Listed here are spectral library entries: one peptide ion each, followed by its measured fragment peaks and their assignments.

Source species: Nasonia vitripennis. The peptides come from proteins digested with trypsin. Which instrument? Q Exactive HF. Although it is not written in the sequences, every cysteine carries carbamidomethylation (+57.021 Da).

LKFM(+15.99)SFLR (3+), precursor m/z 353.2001
mz:84.045 int:28
mz:84.081 int:414 <immonium K-17>
mz:86.097 int:999 <immonium L/I>
mz:104.053 int:24 <immonium M>
mz:110.071 int:119
mz:112.087 int:33 <immonium R-17>
mz:116.070 int:16
mz:120.081 int:543 <immonium F>
mz:129.102 int:636
mz:130.065 int:34
mz:130.087 int:73
mz:132.080 int:26
mz:136.076 int:114
mz:141.102 int:90
mz:143.117 int:42
mz:147.113 int:97
mz:157.133 int:16
mz:158.092 int:48 <y1-17>
mz:159.091 int:22
mz:173.128 int:16
mz:175.119 int:260 <y1>
mz:195.086 int:26
mz:201.123 int:43
mz:214.085 int:45
mz:231.148 int:25
mz:233.164 int:31
mz:237.119 int:48
mz:242.185 int:23 <b2>
mz:252.108 int:35
mz:260.130 int:15
mz:260.195 int:14
mz:271.177 int:27 <y2-17>
mz:272.174 int:15
mz:288.203 int:337 <y2>
mz:290.145 int:25
mz:295.109 int:15 <FM(+15.99) internal>
mz:321.156 int:31
mz:338.181 int:126
mz:344.183 int:49
mz:359.207 int:27
mz:403.231 int:46
mz:404.233 int:64
mz:409.210 int:31
mz:432.241 int:43
mz:435.270 int:74 <y3>
mz:440.754 int:63 <y7-64^2>
mz:451.264 int:27
mz:463.210 int:49
mz:463.748 int:29 <y7-18^2>
mz:464.249 int:45
mz:464.743 int:26
mz:472.754 int:151 <y7^2>
mz:504.293 int:28 <y4-18>
mz:508.285 int:40
mz:509.291 int:45
mz:522.302 int:130 <y4>
mz:568.250 int:28
mz:576.289 int:82
mz:590.309 int:101
mz:604.271 int:26
mz:605.344 int:63
mz:669.337 int:47 <y5>
mz:752.408 int:79 <y6-64>
mz:816.406 int:42 <y6>
Posterior probability: 99%

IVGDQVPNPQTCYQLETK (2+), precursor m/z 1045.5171
mz:185.165 int:51 <a2>
mz:204.087 int:13
mz:212.103 int:24 <PN internal>
mz:213.160 int:73 <b2>
mz:228.135 int:20 <QV internal>
mz:244.092 int:24 <DQ internal>
mz:248.160 int:26 <y2>
mz:272.124 int:50 <VGD internal>
mz:301.113 int:125 <GDQ internal>
mz:324.191 int:20
mz:343.158 int:20 <DQV internal>
mz:372.187 int:19
mz:377.202 int:15 <y3>
mz:385.206 int:27 <b4>
mz:395.263 int:18
mz:400.181 int:191 <VGDQ internal>
mz:402.235 int:22
mz:423.258 int:27
mz:439.255 int:16
mz:454.228 int:45
mz:468.244 int:28
mz:471.256 int:52
mz:482.220 int:29
mz:485.267 int:38 <a5>
mz:495.251 int:21 <b5-18>
mz:496.237 int:48 <b5-17>
mz:499.250 int:163
mz:513.264 int:172 <b5>
mz:567.315 int:69
mz:584.340 int:81 <a6>
mz:594.321 int:28 <b6-18>
mz:595.312 int:29 <b6-17>
mz:612.333 int:176 <b6>
mz:634.302 int:27 <y10^2>
mz:634.813 int:24
mz:739.846 int:69 <y12^2>
mz:781.407 int:57 <y6>
mz:823.422 int:20 <b8>
mz:941.436 int:29 <y7>
mz:942.421 int:20
mz:989.424 int:16
mz:1015.027 int:16
mz:1042.483 int:59 <y8>
mz:1102.497 int:20
mz:1231.534 int:59
mz:1267.596 int:293 <y10>
mz:1332.585 int:25
mz:1381.626 int:24 <y11>
mz:1460.693 int:27 <y12-18>
mz:1461.673 int:56 <y12-17>
mz:1462.643 int:19
mz:1478.692 int:999 <y12>
mz:1577.749 int:54 <y13>
Posterior probability: 99%

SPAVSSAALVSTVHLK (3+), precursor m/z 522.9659
mz:110.071 int:261 <immonium H>
mz:120.081 int:304
mz:129.102 int:479 <y1-18>
mz:130.086 int:196 <y1-17>
mz:136.076 int:296
mz:143.118 int:123
mz:147.112 int:254 <y1>
mz:155.081 int:82
mz:157.096 int:149 <a2>
mz:159.092 int:96
mz:169.097 int:81
mz:171.113 int:77
mz:175.119 int:186
mz:183.149 int:159
mz:185.092 int:205 <b2>
mz:185.165 int:471
mz:199.180 int:99
mz:200.139 int:112
mz:201.123 int:98
mz:213.159 int:138
mz:215.139 int:81
mz:216.134 int:85
mz:228.134 int:90 <a3>
mz:233.163 int:115
mz:234.144 int:438
mz:243.134 int:83
mz:251.150 int:161
mz:256.128 int:215 <b3>
mz:260.197 int:119 <y2>
mz:268.167 int:79 <PAV internal>
mz:288.201 int:146
mz:301.059 int:127
mz:327.203 int:121 <a4>
mz:355.195 int:117 <b4>
mz:397.258 int:197 <y3>
mz:418.994 int:101
mz:425.212 int:168 <STVH internal>
mz:466.707 int:116
mz:496.326 int:117 <y4>
mz:538.299 int:172
mz:547.206 int:82
mz:561.312 int:154
mz:564.309 int:90
mz:582.282 int:110 <b7-18>
mz:584.304 int:130
mz:597.370 int:166 <y5>
mz:600.295 int:171 <b7>
mz:605.291 int:140
mz:632.256 int:391
mz:653.336 int:161
mz:664.277 int:166
mz:668.251 int:751
mz:671.335 int:387 <b8>
mz:684.402 int:999 <y6>
mz:690.355 int:161
mz:691.356 int:176
mz:718.375 int:110
mz:720.774 int:79
mz:783.481 int:455
mz:784.472 int:180
mz:832.414 int:338
mz:896.555 int:99 <y8>
mz:901.499 int:126
mz:949.478 int:93
Posterior probability: 99%

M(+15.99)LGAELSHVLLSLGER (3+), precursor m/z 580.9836
mz:120.081 int:843
mz:129.102 int:421
mz:130.065 int:103
mz:136.075 int:462
mz:143.118 int:208
mz:147.112 int:217
mz:157.133 int:105
mz:158.092 int:100 <y1-17>
mz:169.133 int:389
mz:171.112 int:122
mz:173.128 int:281
mz:175.119 int:513 <y1>
mz:183.113 int:140
mz:187.144 int:107
mz:197.128 int:105 <b2-64>
mz:199.180 int:227
mz:201.123 int:442
mz:215.139 int:106
mz:227.175 int:148
mz:233.131 int:968 <a2>
mz:246.155 int:604
mz:261.126 int:249 <b2>
mz:282.180 int:104
mz:361.183 int:309 <y3>
mz:396.206 int:231
mz:432.220 int:190
mz:445.738 int:120
mz:484.254 int:106
mz:498.252 int:199
mz:512.301 int:143 <y9^2>
mz:533.267 int:438
mz:545.341 int:212
mz:547.342 int:134
mz:547.785 int:195
mz:548.284 int:201
mz:559.981 int:111
mz:561.296 int:485 <y5>
mz:562.292 int:138
mz:595.285 int:105
mz:597.318 int:170
mz:597.822 int:281
mz:628.329 int:104
mz:658.423 int:100
mz:659.432 int:213
mz:660.427 int:205
mz:662.843 int:103
mz:663.341 int:106
mz:674.383 int:596 <y6>
mz:694.349 int:122
mz:698.357 int:162
mz:698.861 int:211
mz:703.378 int:179
mz:740.908 int:740 <y14^2>
mz:756.362 int:112
mz:787.464 int:999 <y7>
mz:797.446 int:165 <y15^2>
mz:802.438 int:147
mz:859.549 int:248
mz:860.547 int:378
mz:886.533 int:416 <y8>
mz:958.607 int:111
mz:959.604 int:258
mz:1023.592 int:182 <y9>
mz:1110.618 int:231 <y10>
Posterior probability: 99%

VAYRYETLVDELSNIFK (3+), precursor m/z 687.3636
mz:143.117 int:176 <a2>
mz:147.112 int:254 <y1>
mz:159.091 int:129
mz:171.113 int:198 <b2>
mz:175.119 int:258
mz:183.148 int:129
mz:185.164 int:310 <LV-28 internal>
mz:187.143 int:133 <TL-28 internal>
mz:197.128 int:111 <TL-18 internal>
mz:199.179 int:142
mz:201.123 int:191 <LS internal>
mz:213.159 int:203 <LV internal>
mz:215.101 int:133 <VD internal>
mz:215.138 int:153 <TL internal>
mz:229.118 int:141
mz:241.155 int:389
mz:242.152 int:166
mz:245.076 int:207 <DE internal>
mz:258.161 int:220
mz:269.149 int:191
mz:294.180 int:261 <y2>
mz:315.165 int:150 <LSN internal>
mz:384.175 int:208
mz:501.284 int:137
mz:521.305 int:121 <y4>
mz:600.373 int:182
mz:608.339 int:409 <y5>
mz:631.336 int:127 <y11-17^2>
mz:672.317 int:143
mz:680.316 int:125
mz:705.367 int:115
mz:721.427 int:322 <y6>
mz:728.430 int:485
mz:744.411 int:138
mz:782.381 int:270 <b6>
mz:799.469 int:322
mz:806.407 int:130
mz:815.464 int:188
mz:817.449 int:170
mz:850.466 int:214 <y7>
mz:865.418 int:392 <b7-18>
mz:870.505 int:244
mz:871.491 int:145
mz:875.486 int:133
mz:883.426 int:656 <b7>
mz:897.437 int:130
mz:902.480 int:172
mz:916.498 int:136
mz:930.519 int:134
mz:952.484 int:135
mz:965.489 int:943 <y8>
mz:968.520 int:237 <a8>
mz:989.530 int:193
mz:990.519 int:133
mz:996.511 int:999 <b8>
mz:1064.555 int:325 <y9>
mz:1086.611 int:297
mz:1087.610 int:320
mz:1088.591 int:112
mz:1095.583 int:179 <b9>
mz:1104.543 int:517
mz:1105.564 int:266
mz:1210.601 int:158 <b10>
mz:1339.636 int:138 <b11>
Posterior probability: 99%

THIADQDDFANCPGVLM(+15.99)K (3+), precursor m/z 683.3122
mz:147.112 int:136 <y1>
mz:155.081 int:31 <PG internal>
mz:175.118 int:68
mz:185.165 int:178 <VL-28 internal>
mz:186.087 int:40 <AN internal>
mz:199.179 int:63
mz:213.160 int:165 <VL internal>
mz:215.138 int:68
mz:226.154 int:61
mz:235.108 int:33
mz:239.114 int:296 <b2>
mz:244.093 int:31 <DQ internal>
mz:254.149 int:90 <PGV internal>
mz:275.078 int:82 <NC internal>
mz:294.147 int:180 <y2>
mz:330.690 int:132 <y6^2>
mz:343.233 int:64 <y3-64>
mz:352.197 int:269 <b3>
mz:355.069 int:36
mz:359.027 int:87
mz:407.232 int:253 <y3>
mz:410.704 int:31 <y7^2>
mz:423.232 int:101 <b4>
mz:429.085 int:68
mz:448.688 int:82 <b8^2>
mz:499.221 int:35
mz:514.268 int:32 <PGVLM(+15.99) internal>
mz:532.276 int:36
mz:538.263 int:151 <b5>
mz:555.288 int:31
mz:563.324 int:114 <y5>
mz:596.378 int:313 <y6-64>
mz:658.265 int:35
mz:660.374 int:999 <y6>
mz:662.369 int:73
mz:666.317 int:136 <b6>
mz:694.777 int:69 <b12^2>
mz:756.397 int:87
mz:781.343 int:122 <b7>
mz:809.466 int:113
mz:812.297 int:75
mz:820.401 int:184 <y7>
mz:847.424 int:38
mz:853.421 int:65
mz:870.453 int:141 <y8-64>
mz:871.445 int:72
mz:879.365 int:72
mz:896.372 int:756 <b8>
mz:917.419 int:74 <y8-17>
mz:918.399 int:35
mz:934.447 int:239 <y8>
mz:941.483 int:86 <y9-64>
mz:988.460 int:87 <y9-17>
mz:1005.476 int:96 <y9>
mz:1015.438 int:75 <a9>
mz:1025.430 int:64 <b9-18>
mz:1043.439 int:248 <b9>
mz:1044.457 int:133
mz:1114.481 int:188 <b10>
mz:1123.514 int:66
mz:1138.539 int:69
mz:1139.524 int:33
mz:1152.524 int:34
mz:1228.510 int:117 <b11>
Posterior probability: 99%